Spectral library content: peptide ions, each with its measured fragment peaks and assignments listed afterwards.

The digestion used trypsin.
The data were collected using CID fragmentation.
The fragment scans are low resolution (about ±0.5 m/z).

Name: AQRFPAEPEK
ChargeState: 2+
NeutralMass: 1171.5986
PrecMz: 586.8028
m_z: [175.15, 199.12, 209.10, 227.13, 229.19, 244.18, 251.19, 258.21, 259.17, 273.17, 290.22, 294.26, 328.33, 337.26, 355.24, 356.29, 373.32, 374.37, 386.31, 391.41, 398.14, 416.26, 439.12, 440.14, 441.12, 447.90, 448.76, 449.38, 450.53, 454.29, 455.56, 457.30, 458.30, 499.55, 503.31, 504.52, 505.32, 513.32, 601.31, 610.38, 670.39, 671.41, 757.42, 758.39, 765.51, 772.49, 782.44, 783.54, 800.45, 801.45, 817.44, 862.42, 863.49, 864.50, 894.44, 896.53, 897.56, 961.66, 962.56, 963.54, 1025.68, 1026.54, 1027.55, 1033.58]
rel: [7.0, 4.1, 4.1, 7.0, 4.2, 3.9, 3.6, 4.3, 3.4, 3.6, 3.8, 4.3, 3.7, 4.3, 5.6, 7.3, 40.8, 14.1, 11.7, 7.5, 9.6, 8.0, 9.6, 6.2, 3.5, 33.1, 5.9, 8.5, 3.9, 3.4, 6.8, 9.5, 3.6, 10.4, 7.3, 10.1, 3.5, 8.9, 15.4, 3.6, 7.2, 13.9, 20.5, 6.9, 4.6, 7.4, 9.8, 6.2, 100.0, 37.3, 4.0, 4.4, 10.7, 3.6, 4.9, 4.8, 4.1, 4.9, 16.8, 7.9, 3.8, 18.3, 8.7, 4.8]
annotation: [null, null, null, null, null, null, null, "y2-H2O", null, null, null, null, "a3", null, "y3-H2O", null, "y3", "y3 isotope", null, null, null, null, null, null, null, null, null, "b8++", null, null, null, null, null, null, "b4", null, null, null, null, null, "y6", "b6", null, null, null, null, "b7-H2O", null, "b7", "b7 isotope", "y7", null, null, null, null, null, null, null, null, null, null, "b9", "b9 isotope", null]
Probability correct: 90%

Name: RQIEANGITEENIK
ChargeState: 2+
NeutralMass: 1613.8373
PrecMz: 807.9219
m_z: [341.31, 351.24, 355.27, 374.25, 412.26, 474.38, 480.26, 481.30, 492.36, 503.25, 517.25, 527.22, 533.25, 581.24, 582.19, 598.33, 601.94, 604.20, 612.57, 643.31, 661.50, 662.37, 665.45, 669.40, 678.44, 680.35, 712.35, 716.56, 725.72, 726.53, 733.39, 827.44, 854.46, 855.55, 865.51, 882.49, 883.50, 903.47, 928.44, 965.54, 966.54, 983.52, 984.49, 1042.42, 1043.45, 1088.66, 1112.57, 1113.63, 1202.45, 1203.48, 1209.48, 1241.61, 1242.66, 1273.48, 1274.52, 1275.57, 1355.67, 1356.65, 1386.65, 1387.65, 1440.72, 1441.82, 1468.71, 1469.80]
rel: [14.4, 15.8, 10.2, 11.9, 11.7, 21.3, 21.9, 13.8, 10.9, 19.0, 14.2, 28.5, 11.3, 36.1, 10.9, 22.3, 21.8, 10.6, 11.2, 12.8, 13.3, 10.1, 12.2, 13.2, 9.7, 21.9, 17.4, 11.0, 11.3, 10.4, 20.1, 11.7, 25.2, 11.1, 16.8, 100.0, 35.3, 10.6, 18.7, 11.4, 9.9, 32.9, 14.8, 26.2, 11.5, 12.2, 40.4, 22.2, 37.1, 23.1, 13.0, 44.5, 24.5, 47.3, 38.3, 12.9, 43.4, 26.8, 28.9, 23.4, 11.7, 15.3, 30.9, 23.3]
annotation: [null, null, null, "y3", null, null, null, null, null, "y4", null, "b4", null, "b5-NH3", "b5-NH3 isotope", "b5", null, null, null, null, null, null, null, null, "b12++", null, "b6", null, null, null, "y6", null, "a8", null, "b8-NH3", "b8", "b8 isotope", "y8", null, "b9-H2O", null, "b9", "b9 isotope", null, null, "y10", "b10", "b10 isotope", null, null, null, "b11", "b11 isotope", null, null, null, "b12", "b12 isotope", null, null, "y13-H2O or a13", null, "b13", "b13 isotope"]
Probability correct: 99%

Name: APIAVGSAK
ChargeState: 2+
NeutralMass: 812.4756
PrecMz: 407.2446
m_z: [129.13, 130.17, 141.08, 147.20, 157.18, 169.07, 183.15, 185.13, 211.16, 212.14, 218.20, 230.22, 246.21, 247.21, 254.26, 264.24, 282.25, 283.27, 323.37, 324.24, 325.31, 326.33, 329.21, 357.30, 424.38, 439.28, 452.30, 453.28, 461.30, 462.30, 467.36, 468.32, 485.29, 488.30, 489.30, 490.24, 504.45, 509.36, 514.27, 532.28, 533.28, 545.32, 566.26, 567.27, 584.34, 596.41, 616.38, 627.35, 645.39, 646.43, 649.38, 667.34, 674.38, 675.41, 676.38, 685.46, 717.42, 742.47, 743.52]
rel: [2.5, 1.6, 6.6, 3.6, 1.1, 11.2, 12.9, 2.8, 9.0, 1.8, 1.4, 1.1, 6.2, 1.6, 1.7, 2.0, 13.3, 4.3, 11.7, 6.2, 7.1, 2.2, 1.2, 1.6, 3.3, 2.2, 7.6, 1.9, 31.7, 5.6, 1.6, 2.8, 7.5, 10.6, 4.9, 1.1, 2.7, 1.0, 2.4, 100.0, 19.7, 1.9, 4.3, 2.6, 3.5, 1.0, 3.4, 1.0, 56.1, 16.5, 2.6, 2.6, 7.6, 6.3, 1.2, 2.9, 1.8, 4.1, 1.5]
annotation: ["y1-H2O", null, "a2", "y1", null, "b2", null, null, null, null, "y2", null, null, null, null, "b3-H2O", "b3", null, "y7++", null, null, null, null, null, null, null, "b5", "b5 isotope", "y5", "y5 isotope", null, null, null, null, null, null, null, "b6", "y6-H2O", "y6", "y6 isotope", null, null, null, null, null, null, null, "y7", "y7 isotope", "b8-H2O", "b8", null, null, null, null, null, "y8", "y8 isotope"]
Probability correct: 98%